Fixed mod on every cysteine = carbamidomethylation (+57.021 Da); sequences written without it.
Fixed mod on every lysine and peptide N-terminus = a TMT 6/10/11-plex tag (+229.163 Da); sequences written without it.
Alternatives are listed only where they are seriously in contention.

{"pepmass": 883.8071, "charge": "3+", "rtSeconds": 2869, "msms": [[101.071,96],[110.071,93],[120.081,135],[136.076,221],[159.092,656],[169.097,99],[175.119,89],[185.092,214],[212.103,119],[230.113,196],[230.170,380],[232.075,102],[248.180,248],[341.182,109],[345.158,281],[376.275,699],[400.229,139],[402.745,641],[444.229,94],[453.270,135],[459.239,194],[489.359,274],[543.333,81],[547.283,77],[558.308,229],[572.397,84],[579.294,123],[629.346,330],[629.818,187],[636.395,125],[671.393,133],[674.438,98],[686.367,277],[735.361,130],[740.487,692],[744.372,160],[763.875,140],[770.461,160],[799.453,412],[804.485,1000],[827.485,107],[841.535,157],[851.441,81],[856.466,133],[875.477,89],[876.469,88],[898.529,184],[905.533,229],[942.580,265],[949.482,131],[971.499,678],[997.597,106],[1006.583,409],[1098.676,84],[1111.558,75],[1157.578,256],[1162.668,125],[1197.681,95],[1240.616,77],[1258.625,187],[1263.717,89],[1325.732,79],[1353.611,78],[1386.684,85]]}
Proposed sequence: NDVAGLGDWTQTGVTTPAM(+15.99)LK
Certainty: 0.99
Molecular formula: C110[13C]8H191N27[15N]2O37S
Calculated mass: 2648.3885 Da
Precursor error: +4.1 ppm
Intensity explained: 70%
Backbone bonds with an ion: 17 of 20
Order taken from the database: N1-D2, G13-V14, P17-A18
Ions assigned:
immonium Q	101.071
immonium W	159.092
int. PA	169.097
int. TQ-H2O	212.103
int. TQ	230.113
tag ion	230.170
y1	376.275
y5++	402.745
y6++	453.270
b2	459.239
y2	489.359
b3	558.308
y3-CH4SO	572.397
b4	629.346
y3	636.395
b5	686.367
y5-CH4SO	740.487
b6	799.453
y5	804.485
y6-CH4SO	841.535
b7	856.466
y6	905.533
y7-CH4SO	942.580
b8	971.499
y7	1006.583
y9-CH4SO	1098.676
b9	1157.578
y9	1162.668
b10-H2O	1240.616
b10	1258.625
y10	1263.717
b11	1386.684

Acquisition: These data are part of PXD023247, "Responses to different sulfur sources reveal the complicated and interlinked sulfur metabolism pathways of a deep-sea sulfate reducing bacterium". Organism(s): Oceanidesulfovibrio marinus. Conditions of this sample: run type: fraction series; strain: CS1; material: cells. The proteins were cleaved with trypsin. Spectra from Q Exactive Plus, fragmentation method HCD.